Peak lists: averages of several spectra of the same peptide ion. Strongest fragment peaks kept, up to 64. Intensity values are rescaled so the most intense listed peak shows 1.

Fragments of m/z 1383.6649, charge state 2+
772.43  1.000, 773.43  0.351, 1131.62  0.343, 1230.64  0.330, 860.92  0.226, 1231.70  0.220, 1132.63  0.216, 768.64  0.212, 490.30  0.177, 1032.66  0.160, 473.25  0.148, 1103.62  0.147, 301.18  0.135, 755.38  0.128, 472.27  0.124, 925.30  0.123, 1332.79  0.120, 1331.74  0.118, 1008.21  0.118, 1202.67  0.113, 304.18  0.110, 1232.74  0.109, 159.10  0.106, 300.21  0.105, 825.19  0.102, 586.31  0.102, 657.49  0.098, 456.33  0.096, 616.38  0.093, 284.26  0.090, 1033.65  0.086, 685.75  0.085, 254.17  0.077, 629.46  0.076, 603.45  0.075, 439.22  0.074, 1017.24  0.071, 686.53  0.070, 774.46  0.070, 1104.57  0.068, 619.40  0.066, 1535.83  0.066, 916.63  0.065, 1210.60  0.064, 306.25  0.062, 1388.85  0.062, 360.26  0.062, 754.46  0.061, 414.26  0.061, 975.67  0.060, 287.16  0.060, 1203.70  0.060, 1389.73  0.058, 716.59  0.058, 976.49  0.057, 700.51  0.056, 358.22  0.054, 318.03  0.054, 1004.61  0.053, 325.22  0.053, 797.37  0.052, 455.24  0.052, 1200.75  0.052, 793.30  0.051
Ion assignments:
304.18	y_3 +NGN
490.30	y_4 +W
603.45	y_5 +L
716.59	y_6 +I
1231.70	y_11
254.17	b_2 +RP
325.22	b_3 +A
657.49	b_6 +SNM
772.43	b_7 +D
1032.66	b_9 +PY
1131.62	b_10 +V
1230.64	b_11 +V
1331.74	b_12 +T
1388.85	b_13 +G
1535.83	b_14 +M[+15.9949]
768.64	b_14(2+)
825.19	b_15(2+) +I
925.30	b_17(2+) +AE
975.67	b_18(2+) +T
287.16	y_3-NH3
472.27	y_4-H2O
473.25	y_4-NH3
586.31	y_5-NH3
754.46	b_7-H2O
755.38	b_7-NH3
629.46	a_6
1004.61	a_9
1103.62	a_10
1202.67	a_11
159.10	Imm-W
773.43	b_7 isotope
1033.65	b_9 isotope
1132.63	b_10 isotope
1232.74	y_11 isotope
1332.79	b_12 isotope
1389.73	b_13 isotope
Shortlist: {"RPASNMDPYVVTGM[+15.9949]IAETTILWNGN": 0.99}
Modified residues: oxidation on M14
Formula: C120H188N32O39S2
Monoisotopic mass: 2765.3153 Da
Source protein: Glutamine synthetase root isozyme 1 (GLN6, P38559)
Location: 333-357
Species: Zea mays
Order taken from the database: R1-P2, S4-M6, P8-Y9, A16-E17, N23-N25

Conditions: Biological source: Zea mays. Fragmentation was done with HCD. Fragment tolerance: 0.5 m/z.